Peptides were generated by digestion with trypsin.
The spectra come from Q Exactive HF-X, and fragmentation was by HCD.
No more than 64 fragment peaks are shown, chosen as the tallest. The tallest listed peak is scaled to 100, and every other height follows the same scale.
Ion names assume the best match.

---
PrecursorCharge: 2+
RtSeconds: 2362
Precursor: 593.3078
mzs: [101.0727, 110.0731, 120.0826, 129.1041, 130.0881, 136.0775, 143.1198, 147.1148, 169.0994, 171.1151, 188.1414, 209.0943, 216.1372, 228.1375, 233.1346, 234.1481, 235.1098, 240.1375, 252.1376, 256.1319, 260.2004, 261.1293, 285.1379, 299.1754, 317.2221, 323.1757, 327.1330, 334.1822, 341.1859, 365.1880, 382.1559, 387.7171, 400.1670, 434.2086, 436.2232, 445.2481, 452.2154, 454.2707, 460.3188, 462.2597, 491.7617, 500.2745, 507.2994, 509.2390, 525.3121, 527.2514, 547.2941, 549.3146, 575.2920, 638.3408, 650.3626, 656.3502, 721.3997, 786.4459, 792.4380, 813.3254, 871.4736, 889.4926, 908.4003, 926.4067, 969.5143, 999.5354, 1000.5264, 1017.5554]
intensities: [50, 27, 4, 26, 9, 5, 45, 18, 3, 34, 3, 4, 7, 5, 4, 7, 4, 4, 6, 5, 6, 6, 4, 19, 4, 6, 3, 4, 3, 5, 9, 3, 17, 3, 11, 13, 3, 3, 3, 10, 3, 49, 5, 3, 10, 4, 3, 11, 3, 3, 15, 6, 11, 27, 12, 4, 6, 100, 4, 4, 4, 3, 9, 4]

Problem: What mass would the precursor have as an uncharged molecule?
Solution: 1184.601 Da, where the mass equals 2 times (m/z − 1.00728).

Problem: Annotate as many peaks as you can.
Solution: 147.1148 is y1 +K; 260.2004 is y2 +I; 460.3188 is y4 +SI; 786.4459 is y7 +PND; 462.2597 is y8++ +H; 400.1670 is b3 +DFH; 813.3254 is b7; 926.4067 is b8 +I; 129.1041 is y1-H2O; 130.0881 is y1-NH3; 382.1559 is b3-H2O; 908.4003 is b8-H2O; 235.1098 is a2; 327.1330 is int PND; 527.2514 is int PNDSI; 110.0731 is imm(H); 120.0826 is imm(F)

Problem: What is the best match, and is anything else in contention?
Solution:
  DFHPNDSIIK | almost certain, 99%